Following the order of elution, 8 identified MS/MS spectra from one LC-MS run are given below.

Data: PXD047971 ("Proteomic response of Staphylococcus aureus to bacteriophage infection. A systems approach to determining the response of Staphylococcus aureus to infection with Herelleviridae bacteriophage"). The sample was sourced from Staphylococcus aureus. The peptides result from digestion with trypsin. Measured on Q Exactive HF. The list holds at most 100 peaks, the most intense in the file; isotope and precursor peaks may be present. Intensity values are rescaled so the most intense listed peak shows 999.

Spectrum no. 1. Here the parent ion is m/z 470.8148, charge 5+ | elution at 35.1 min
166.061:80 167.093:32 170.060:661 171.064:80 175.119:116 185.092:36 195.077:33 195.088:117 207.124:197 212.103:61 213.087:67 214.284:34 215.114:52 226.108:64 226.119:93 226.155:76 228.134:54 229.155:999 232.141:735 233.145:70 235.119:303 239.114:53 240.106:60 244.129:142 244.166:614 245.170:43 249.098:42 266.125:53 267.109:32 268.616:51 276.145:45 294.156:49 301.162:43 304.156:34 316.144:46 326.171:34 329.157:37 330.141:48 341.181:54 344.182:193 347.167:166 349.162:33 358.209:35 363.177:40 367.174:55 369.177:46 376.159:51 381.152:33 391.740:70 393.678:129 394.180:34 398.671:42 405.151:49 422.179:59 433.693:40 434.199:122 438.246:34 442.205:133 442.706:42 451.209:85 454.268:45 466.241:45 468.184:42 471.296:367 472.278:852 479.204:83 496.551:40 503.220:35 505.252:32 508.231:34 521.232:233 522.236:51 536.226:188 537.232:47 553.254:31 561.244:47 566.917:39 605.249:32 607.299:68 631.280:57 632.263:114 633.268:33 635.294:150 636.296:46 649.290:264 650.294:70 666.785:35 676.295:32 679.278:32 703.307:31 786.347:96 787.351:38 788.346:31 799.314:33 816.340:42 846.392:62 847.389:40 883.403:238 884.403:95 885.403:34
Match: WATHGVPNHENSHPHQSSN[+0.9840]GR (99%)
Matched peaks:
- y2, 232.14
- y6, 649.29
- y8, 883.40
- y5, 521.23
- y3, 347.17
- y8^2, 442.21
- y7^2, 393.68
- y4, 434.20
- y1, 175.12
- y6-NH3, 632.26
- y7, 786.35
- y8 M+1, 884.40
- y6 M+1, 650.29
- y2 M+1, 233.15
- b8-NH3, 846.39
- y6-H2O, 631.28
- internal ATHG, 367.17
- y2-NH3, 215.11
- y5 M+1, 522.24
- internal HGV, 294.16
- y3-NH3, 330.14
- y6-H2O^2, 316.14
- internal HENS, 468.18
- y8^2 M+1, 442.71
- y13^3, 496.55
- b8-NH3 M+1, 847.39
- internal PHQ, 363.18
- y8-NH3^2, 433.69
- y15^3, 566.92
- y7 M+1, 787.35
- y3-H2O, 329.16
- y12-H2O^2, 666.79
- y5-H2O, 503.22
- y8 M+2, 885.40
- y7^2 M+1, 394.18
- internal PNH, 349.16
- internal NHE, 381.15
- y6-NH3 M+1, 633.27
- internal PNHENS, 679.28
- b5, 553.25

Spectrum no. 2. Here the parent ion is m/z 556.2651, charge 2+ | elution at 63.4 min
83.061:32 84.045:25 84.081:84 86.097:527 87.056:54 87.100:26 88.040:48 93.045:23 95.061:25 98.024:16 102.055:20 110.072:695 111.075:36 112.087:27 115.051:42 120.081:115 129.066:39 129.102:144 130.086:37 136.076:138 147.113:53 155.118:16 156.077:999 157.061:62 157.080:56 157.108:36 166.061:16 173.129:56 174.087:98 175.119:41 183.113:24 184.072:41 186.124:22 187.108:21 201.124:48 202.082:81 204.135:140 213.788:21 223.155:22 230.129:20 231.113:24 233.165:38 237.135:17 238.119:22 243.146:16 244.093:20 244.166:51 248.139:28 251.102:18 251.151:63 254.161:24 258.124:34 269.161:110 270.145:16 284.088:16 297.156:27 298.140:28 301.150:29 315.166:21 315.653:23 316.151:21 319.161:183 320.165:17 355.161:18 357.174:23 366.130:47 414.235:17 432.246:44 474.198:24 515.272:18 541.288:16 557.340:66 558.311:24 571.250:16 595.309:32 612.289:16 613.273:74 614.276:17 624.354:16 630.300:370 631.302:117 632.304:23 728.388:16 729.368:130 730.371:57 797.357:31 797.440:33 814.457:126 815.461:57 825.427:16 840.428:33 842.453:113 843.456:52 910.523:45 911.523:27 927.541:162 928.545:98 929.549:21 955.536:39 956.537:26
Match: NSISDYLN[+0.9840]GK (95%)
Matched peaks:
- imm L/I, 86.10
- y3, 319.16
- y1-H2O, 129.10
- y2, 204.14
- imm Y, 136.08
- a2, 174.09
- imm K-NH3, 84.08
- b2, 202.08
- a1, 87.06
- y1, 147.11
- imm D, 88.04
- internal SDY, 366.13
- y4, 432.25
- b2-H2O, 184.07
- y1-NH3, 130.09
- y5, 595.31
- y3-H2O, 301.15
- b3-NH3, 298.14
- b3-H2O, 297.16
- imm L/I M+1, 87.10
- y2-H2O, 186.12
- b3, 315.17
- y2-NH3, 187.11
- internal ISD, 316.15
- y3 M+1, 320.17
- y4-H2O, 414.24

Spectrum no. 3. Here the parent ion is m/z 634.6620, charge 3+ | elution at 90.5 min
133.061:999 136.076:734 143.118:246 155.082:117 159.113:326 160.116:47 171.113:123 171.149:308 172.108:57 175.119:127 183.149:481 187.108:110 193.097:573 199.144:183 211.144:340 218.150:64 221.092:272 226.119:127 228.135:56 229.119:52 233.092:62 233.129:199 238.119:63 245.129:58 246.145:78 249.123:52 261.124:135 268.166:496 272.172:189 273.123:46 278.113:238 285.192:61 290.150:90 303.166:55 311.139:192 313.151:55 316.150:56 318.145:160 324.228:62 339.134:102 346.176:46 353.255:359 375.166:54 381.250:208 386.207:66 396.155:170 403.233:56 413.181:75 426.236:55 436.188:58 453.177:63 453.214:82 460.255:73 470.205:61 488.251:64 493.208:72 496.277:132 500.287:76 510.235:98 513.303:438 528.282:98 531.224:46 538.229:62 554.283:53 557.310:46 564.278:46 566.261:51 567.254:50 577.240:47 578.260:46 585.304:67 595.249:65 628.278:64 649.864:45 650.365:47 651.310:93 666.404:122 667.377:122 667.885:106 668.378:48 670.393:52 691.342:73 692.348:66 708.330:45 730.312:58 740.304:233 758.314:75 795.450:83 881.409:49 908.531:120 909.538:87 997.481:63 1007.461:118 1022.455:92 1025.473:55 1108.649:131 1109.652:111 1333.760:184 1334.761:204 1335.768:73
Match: IDDPIILVGANESYEPR selected as M+1 (85%)
Matched peaks:
- imm Y, 136.08
- y2, 272.17
- y1, 175.12
- y5, 651.31
- y9, 1022.46
- a3, 316.15
- b5, 554.28
- b2, 229.12
- y4, 564.28

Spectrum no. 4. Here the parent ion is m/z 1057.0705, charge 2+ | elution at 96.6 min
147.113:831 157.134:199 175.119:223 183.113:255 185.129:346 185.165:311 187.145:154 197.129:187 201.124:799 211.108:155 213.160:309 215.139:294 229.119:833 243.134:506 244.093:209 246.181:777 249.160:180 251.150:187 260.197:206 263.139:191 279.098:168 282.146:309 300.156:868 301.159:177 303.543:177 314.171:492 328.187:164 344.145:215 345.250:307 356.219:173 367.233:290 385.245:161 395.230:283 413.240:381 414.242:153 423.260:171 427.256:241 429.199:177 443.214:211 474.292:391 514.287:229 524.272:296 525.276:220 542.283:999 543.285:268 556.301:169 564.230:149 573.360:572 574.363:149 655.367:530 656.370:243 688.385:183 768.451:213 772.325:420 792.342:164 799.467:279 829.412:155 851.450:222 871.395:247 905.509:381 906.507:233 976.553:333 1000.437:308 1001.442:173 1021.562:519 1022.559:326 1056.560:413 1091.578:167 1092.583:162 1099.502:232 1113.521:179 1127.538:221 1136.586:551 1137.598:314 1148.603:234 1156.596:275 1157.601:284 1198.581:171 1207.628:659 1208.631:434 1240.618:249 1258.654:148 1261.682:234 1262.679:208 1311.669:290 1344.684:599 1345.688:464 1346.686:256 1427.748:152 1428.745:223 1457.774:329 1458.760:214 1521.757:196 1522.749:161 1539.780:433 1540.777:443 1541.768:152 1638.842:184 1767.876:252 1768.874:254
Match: EVALEILHAN[+0.9840]GIYDVEVVK selected as M+1 (90%)
Matched peaks:
- b5, 542.28
- b3, 300.16
- b2, 229.12
- y1, 147.11
- a2, 201.12
- y2, 246.18
- y11, 1207.63
- y12, 1344.68
- y5, 573.36
- y10, 1136.59
- b6, 655.37
- y9, 1021.56
- internal LE, 243.13
- internal ALE, 314.17
- y12 M+1, 1345.69
- b14 M+1, 1540.78
- y11 M+1, 1208.63
- b14, 1539.78
- precursor^2, 1056.56
- y4, 474.29
- b4, 413.24
- b8, 905.51
- internal AL, 185.13
- b9, 976.55
- y13, 1457.77
- y9 M+1, 1022.56
- y10 M+1, 1137.60
- b3-H2O, 282.15
- y3, 345.25
- b5-H2O, 524.27
- internal LE-CO, 215.14
- b4-H2O, 395.23
- b5 M+1, 543.29
- y12 M+2, 1346.69
- b16 M+1, 1768.87
- b16, 1767.88
- b6 M+1, 656.37
- internal ALEI, 427.26
- b11, 1148.60
- b12, 1261.68
- b8 M+1, 906.51
- a5, 514.29
- y7, 851.45
- b5-H2O M+1, 525.28
- internal DVE, 344.15
- b7, 768.45
- internal DVEV, 443.21
- internal AN[+0.9840]G, 244.09
- b12 M+1, 1262.68
- internal AL-CO, 157.13
- b14-H2O, 1521.76
- internal LH, 251.15
- b15, 1638.84
- y6, 688.39
- b3 M+1, 301.16
- internal LEI, 356.22
- internal YD, 279.10
- b10, 1091.58
- internal VEV, 328.19
- b10 M+1, 1092.58
- b14-H2O M+1, 1522.75
- a4, 385.25
- b2-H2O, 211.11
- b4 M+1, 414.24
- b14 M+2, 1541.77
- y5 M+1, 574.36

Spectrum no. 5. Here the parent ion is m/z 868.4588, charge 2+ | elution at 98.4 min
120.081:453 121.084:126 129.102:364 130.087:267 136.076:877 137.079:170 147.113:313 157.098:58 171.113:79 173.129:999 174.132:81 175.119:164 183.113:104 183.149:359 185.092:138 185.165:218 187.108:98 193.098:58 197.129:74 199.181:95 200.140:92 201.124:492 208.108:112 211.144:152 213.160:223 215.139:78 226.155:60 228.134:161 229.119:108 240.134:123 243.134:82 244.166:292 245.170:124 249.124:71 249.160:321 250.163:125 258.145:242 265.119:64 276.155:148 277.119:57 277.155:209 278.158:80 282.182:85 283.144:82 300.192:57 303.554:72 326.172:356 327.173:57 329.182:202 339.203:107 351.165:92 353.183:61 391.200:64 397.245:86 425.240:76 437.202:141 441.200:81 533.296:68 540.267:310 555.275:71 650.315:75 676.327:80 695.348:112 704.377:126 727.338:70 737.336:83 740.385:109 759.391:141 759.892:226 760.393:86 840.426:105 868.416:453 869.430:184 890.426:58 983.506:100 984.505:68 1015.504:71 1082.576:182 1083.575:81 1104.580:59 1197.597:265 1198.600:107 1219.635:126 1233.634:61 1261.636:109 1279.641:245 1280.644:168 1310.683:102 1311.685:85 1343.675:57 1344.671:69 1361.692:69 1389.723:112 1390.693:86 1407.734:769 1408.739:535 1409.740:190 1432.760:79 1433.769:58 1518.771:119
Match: TVQPIDVDTIVASVEK with a sodium ion in place of a proton (+21.982 Da); the site is not settled (90%)
Matched peaks:
- a2, 173.13
- y13, 1407.73
- y13 M+1, 1408.74
- b2, 201.12
- y1-H2O, 129.10
- y1, 147.11
- y1-NH3, 130.09
- y11, 1197.60
- y2-H2O, 258.15
- y14-NH3^2, 759.89
- b3, 329.18
- y13 M+2, 1409.74
- y2, 276.16
- y14-H2O^2, 759.39
- y13^2, 704.38
- y14-NH3, 1518.77
- y13-H2O, 1389.72
- internal QPI, 339.20
- y11 M+1, 1198.60
- b2-H2O, 183.11
- y12, 1310.68
- y14-NH3^2 M+1, 760.39
- y12 M+1, 1311.69
- a2 M+1, 174.13
- b6, 676.33
- b13-NH3, 1344.67
- b13, 1361.69
- y5, 533.30
- b8, 890.43
- b13-H2O, 1343.68

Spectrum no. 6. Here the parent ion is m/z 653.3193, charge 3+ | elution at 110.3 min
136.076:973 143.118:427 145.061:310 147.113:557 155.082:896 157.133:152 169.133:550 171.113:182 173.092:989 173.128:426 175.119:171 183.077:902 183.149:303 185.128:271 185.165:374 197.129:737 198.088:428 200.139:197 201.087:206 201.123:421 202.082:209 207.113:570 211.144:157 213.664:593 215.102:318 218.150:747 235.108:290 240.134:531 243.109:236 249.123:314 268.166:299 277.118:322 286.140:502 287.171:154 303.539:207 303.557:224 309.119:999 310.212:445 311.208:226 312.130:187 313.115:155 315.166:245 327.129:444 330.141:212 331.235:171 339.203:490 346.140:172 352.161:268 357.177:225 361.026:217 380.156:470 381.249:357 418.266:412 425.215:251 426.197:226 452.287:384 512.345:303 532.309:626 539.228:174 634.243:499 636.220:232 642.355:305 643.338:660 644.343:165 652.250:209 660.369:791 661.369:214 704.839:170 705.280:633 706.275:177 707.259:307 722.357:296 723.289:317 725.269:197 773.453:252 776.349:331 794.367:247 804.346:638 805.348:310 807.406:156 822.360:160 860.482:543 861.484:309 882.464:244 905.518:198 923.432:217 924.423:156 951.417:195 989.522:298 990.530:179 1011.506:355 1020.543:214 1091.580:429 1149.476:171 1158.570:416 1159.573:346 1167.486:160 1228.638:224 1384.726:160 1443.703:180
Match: EAGSAVDAVFESIQNSLAK, carrying a sodium ion in place of a proton (+21.982 Da) at an undetermined site (90%)
Matched peaks:
- a2, 173.09
- b2-H2O, 183.08
- y6, 660.37
- y2, 218.15
- y6-NH3, 643.34
- b9-H2O, 804.35
- b8-H2O, 705.28
- y5, 532.31
- y1, 147.11
- y8, 860.48
- b7-H2O, 634.24
- b4-H2O, 327.13
- y2-NH3, 201.12
- y4, 418.27
- b8, 723.29
- b9-H2O M+1, 805.35
- y8 M+1, 861.48
- y6-H2O, 642.36
- y9, 989.52
- y13^2, 722.36
- y7, 773.45
- a9, 794.37
- internal NSL, 315.17
- y6 M+1, 661.37
- internal QNS, 330.14
- b2, 201.09
- y2-H2O, 200.14
- b10-H2O, 951.42
- internal QNS-H2O, 312.13
- y13, 1443.70
- y9 M+1, 990.53
- y3, 331.24
- y6-NH3 M+1, 644.34
- b12-H2O, 1167.49
- b9, 822.36
- y15^2, 807.41

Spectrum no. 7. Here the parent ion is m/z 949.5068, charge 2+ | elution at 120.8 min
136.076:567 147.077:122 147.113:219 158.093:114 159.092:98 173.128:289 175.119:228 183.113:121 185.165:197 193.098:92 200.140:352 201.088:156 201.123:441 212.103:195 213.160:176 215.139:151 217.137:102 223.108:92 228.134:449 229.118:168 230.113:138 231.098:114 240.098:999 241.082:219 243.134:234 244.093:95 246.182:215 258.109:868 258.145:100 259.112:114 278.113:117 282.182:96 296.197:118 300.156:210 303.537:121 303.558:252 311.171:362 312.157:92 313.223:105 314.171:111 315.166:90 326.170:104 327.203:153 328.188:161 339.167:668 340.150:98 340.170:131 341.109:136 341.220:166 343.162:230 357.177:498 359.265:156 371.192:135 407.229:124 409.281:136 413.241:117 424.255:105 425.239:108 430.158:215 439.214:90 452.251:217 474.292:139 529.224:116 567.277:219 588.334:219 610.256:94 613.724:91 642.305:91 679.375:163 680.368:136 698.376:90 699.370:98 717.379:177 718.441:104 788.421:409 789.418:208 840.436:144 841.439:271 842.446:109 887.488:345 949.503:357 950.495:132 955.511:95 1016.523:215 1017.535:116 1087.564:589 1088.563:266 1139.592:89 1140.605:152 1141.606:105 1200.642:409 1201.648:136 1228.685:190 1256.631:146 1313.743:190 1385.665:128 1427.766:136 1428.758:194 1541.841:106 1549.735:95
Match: EQVLN[+0.9840]LLAEVAENDIVK (99%)
Matched peaks:
- b2-H2O, 240.10
- b2, 258.11
- b3-H2O, 339.17
- y10, 1087.56
- b3, 357.18
- internal QV, 228.13
- internal LN[+0.9840]-CO, 201.12
- y7, 788.42
- y11, 1200.64
- internal QV-CO, 200.14
- y8, 887.49
- y10 M+1, 1088.56
- internal NDI, 343.16
- b2-NH3, 241.08
- b5-H2O, 567.28
- y1, 147.11
- y5, 588.33
- b4-H2O, 452.25
- y9, 1016.52
- internal AEND, 430.16
- y2, 246.18
- internal AEV, 300.16
- y7 M+1, 789.42
- internal VL-CO, 185.17
- y13, 1428.76
- y12, 1313.74
- y6, 717.38
- internal VL, 213.16
- internal LN[+0.9840], 229.12
- internal QVL, 341.22
- internal VLN[+0.9840], 328.19
- y3, 359.27
- internal AE, 201.09
- y4, 474.29
- a2, 230.11
- y11 M+1, 1201.65
- b6-H2O, 680.37
- internal AEVA, 371.19
- b3-H2O M+1, 340.17
- internal N[+0.9840]LLA, 413.24
- y9 M+1, 1017.54
- b2 M+1, 259.11
- internal LAE, 314.17
- y14, 1541.84
- b3-NH3, 340.15
- y6-H2O, 699.37
- internal EN, 244.09
- b6, 698.38

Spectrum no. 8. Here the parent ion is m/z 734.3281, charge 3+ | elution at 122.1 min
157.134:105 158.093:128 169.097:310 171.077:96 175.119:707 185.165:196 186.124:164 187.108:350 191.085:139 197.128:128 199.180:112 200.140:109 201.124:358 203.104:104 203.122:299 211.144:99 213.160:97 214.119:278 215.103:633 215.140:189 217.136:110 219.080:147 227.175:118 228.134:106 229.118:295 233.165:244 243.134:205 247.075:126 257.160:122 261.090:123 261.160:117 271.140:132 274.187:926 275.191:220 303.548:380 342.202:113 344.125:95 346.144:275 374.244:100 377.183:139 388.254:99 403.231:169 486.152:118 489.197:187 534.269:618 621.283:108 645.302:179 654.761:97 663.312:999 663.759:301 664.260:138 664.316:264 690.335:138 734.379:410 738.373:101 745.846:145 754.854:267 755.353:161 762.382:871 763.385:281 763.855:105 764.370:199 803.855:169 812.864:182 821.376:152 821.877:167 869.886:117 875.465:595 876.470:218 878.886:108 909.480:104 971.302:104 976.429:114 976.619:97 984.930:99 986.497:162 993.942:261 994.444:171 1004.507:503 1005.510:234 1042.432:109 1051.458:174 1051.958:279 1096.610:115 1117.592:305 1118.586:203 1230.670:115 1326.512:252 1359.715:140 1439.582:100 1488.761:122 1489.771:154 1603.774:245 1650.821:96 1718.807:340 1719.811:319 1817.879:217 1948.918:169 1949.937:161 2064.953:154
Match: VDMVDDEELLELVEMEVR + a calcium ion in place of two protons (+37.947 Da) (site open) (90%)
Matched peaks:
- y5, 663.31
- y2, 274.19
- y6, 762.38
- y1, 175.12
- b2, 215.10
- y4, 534.27
- y7, 875.47
- y8, 1004.51
- internal VE-CO, 201.12
- a2, 187.11
- y9, 1117.59
- internal VE, 229.12
- y6 M+1, 763.39
- y17^2 M+1, 1051.96
- b3, 346.14
- y5 M+1, 664.32
- y16^2, 993.94
- b11, 1326.51
- y13, 1603.77
- y8 M+1, 1005.51
- y2 M+1, 275.19
- y7 M+1, 876.47
- internal EL, 243.13
- y9 M+1, 1118.59
- internal LV-CO, 185.17
- internal EL-CO, 215.14
- y5-H2O, 645.30
- y17^2, 1051.46
- y16^2 M+1, 994.44
- y3, 403.23
- y8-H2O, 986.50
- y12 M+1, 1489.77
- internal DM-CO, 219.08
- y11, 1359.72
- y1-NH3, 158.09
- internal DM, 247.08
- internal EM, 261.09
- y2-NH3, 257.16
- y12, 1488.76
- internal LL, 227.18
- y14-H2O^2, 869.89
- y10, 1230.67
- internal ELV, 342.20
- internal LL-CO, 199.18
- y14^2, 878.89
- b8, 971.30
- b12, 1439.58
- y16-H2O^2, 984.93
- internal LV, 213.16